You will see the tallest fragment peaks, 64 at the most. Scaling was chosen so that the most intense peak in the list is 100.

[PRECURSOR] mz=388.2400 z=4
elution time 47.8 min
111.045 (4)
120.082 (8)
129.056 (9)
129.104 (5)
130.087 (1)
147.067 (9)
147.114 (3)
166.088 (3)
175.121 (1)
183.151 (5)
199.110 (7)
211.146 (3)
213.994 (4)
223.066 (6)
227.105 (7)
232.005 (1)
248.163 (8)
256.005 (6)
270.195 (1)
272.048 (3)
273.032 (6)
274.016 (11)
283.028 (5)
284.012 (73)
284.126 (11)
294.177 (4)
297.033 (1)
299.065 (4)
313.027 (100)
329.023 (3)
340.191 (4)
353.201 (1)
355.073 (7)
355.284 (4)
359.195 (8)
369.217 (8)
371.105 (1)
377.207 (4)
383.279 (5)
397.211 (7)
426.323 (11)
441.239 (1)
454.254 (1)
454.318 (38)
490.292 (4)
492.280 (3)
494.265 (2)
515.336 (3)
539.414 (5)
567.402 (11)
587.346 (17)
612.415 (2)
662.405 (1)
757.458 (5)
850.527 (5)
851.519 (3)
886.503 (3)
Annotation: y1-H2O+ (129.10) | y1-NH3+ (130.09) | y1+ (147.11) | y2+ (248.16) | b2+ (270.20) | internal PEG (284.13) | y5++ (294.18) | internal IPE (340.19) | a3+ (355.28) | y3-H2O+ (359.20) | y3+ (377.21) | b3+ (383.28) | internal IPEG (397.21) | a4+ (426.32) | internal PIET (441.24) | b4+ (454.32) | y4+ (490.29) | y9++ (492.28) | internal PEGIP (494.27) | b5+ (567.40) | y5+ (587.35) | y7+ (757.46) | b8+ (850.53) | y8+ (886.50)
Top candidate: RLIAIPEGIPIETK - very strong, 99%
Chemical formula: C71H124N18O20
Monoisotopic mass: 1548.9239 Da
Backbone bonds with an ion: 12 of 13
Protein match: Leucine-rich repeat and immunoglobulin-like domain-containing nogo receptor-interacting protein 2 (LINGO2, Q7L985)
Location: 47-60

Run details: The sample comes from Homo sapiens. The proteins were cleaved with trypsin. Fragmentation mode: HCD.